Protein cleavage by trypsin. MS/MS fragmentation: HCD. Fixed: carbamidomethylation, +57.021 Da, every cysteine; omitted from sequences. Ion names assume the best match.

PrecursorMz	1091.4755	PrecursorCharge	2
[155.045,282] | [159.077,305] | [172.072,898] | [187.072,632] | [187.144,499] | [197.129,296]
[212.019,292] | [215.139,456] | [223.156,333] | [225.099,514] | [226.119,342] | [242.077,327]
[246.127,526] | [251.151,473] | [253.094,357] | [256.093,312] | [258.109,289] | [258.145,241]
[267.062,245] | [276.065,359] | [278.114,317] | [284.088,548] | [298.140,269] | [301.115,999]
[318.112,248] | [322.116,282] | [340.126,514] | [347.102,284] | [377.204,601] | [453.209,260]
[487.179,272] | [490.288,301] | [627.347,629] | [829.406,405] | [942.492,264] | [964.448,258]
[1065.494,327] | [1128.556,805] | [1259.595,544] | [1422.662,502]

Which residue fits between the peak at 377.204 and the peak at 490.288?
For a gap of 113.084, the match is leucine or isoleucine (L/I), with residue mass 113.084.

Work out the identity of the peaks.
377.204 = y3 +TEK, 490.288 = y4 +L, 627.347 = y5 +H, 829.406 = y7 +SD, 942.492 = y8 +I, 1128.556 = y10 +GE, 1259.595 = y11 +M, 1422.662 = y12 +Y, 172.072 = b2 +NG, 301.115 = b3 +E, 487.179 = b5 +AD, 258.145 = y2-H2O, 155.045 = b2-NH3, 284.088 = b3-NH3, 159.077 = internal GE-CO, 187.072 = internal GE, 187.144 = internal LT-CO, 197.129 = internal LT-H2O, 215.139 = internal LT, 223.156 = internal HL-CO, 225.099 = internal DH-CO, 251.151 = internal HL, 253.094 = internal DH, 258.109 = internal GEA, 276.065 = internal DC, 318.112 = internal MGE, 322.116 = internal SDH-H2O, 340.126 = internal SDH, 347.102 = internal ADC, 453.209 = internal ISDH

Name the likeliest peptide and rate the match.
NGEADCLYMGEISDHLTEK
Confidence: almost certain
Other possibilities: none in contention

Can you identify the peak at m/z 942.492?
For m/z 942.492, the assignment is y8: the last 8 residues (ISDHLTEK), charge 1+.

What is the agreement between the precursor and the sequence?
The calculated m/z comes out at 1091.4750, for an error of +0.5 ppm.